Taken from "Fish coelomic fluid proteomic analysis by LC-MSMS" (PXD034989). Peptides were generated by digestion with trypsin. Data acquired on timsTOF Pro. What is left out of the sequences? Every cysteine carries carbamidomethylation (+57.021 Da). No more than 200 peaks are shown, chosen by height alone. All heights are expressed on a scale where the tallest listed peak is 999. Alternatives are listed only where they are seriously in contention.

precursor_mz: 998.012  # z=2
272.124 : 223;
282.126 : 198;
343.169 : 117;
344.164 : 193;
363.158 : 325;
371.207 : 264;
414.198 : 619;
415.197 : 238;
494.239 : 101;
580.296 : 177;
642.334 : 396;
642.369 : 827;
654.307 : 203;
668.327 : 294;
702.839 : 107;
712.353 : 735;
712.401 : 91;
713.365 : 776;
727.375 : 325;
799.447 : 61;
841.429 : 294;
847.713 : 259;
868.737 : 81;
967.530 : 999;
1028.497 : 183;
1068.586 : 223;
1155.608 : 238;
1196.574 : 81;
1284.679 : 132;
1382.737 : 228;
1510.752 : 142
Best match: [Acetyl]-ASAAAAQVQSTPASAPQLQR, probability 0.90
Modifications: acetylation on the N-terminus
Calculated mass: 1994.0181 Da
Intensity explained: 47%
Backbone bonds with an ion: 9 of 19
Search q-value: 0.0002
Protein: Staphylococcal nuclease domain-containing protein (LOC113062885, A0A6P6LWA3)
Position in protein: 2-21
Order not fixed by the main ion series: A1-A3, A6-Q7, P12-A13, A15-R20
Matched peaks: b3 = 272.124 | b5 = 414.198 | b5 13C = 415.197 | y12++ = 642.334 | b8 = 712.353 | y6 = 712.401 | y7 = 799.447 | y9 = 967.530 | b11 = 1028.497 | y10 = 1068.586 | y11 = 1155.608 | b13 = 1196.574 | y13 = 1382.737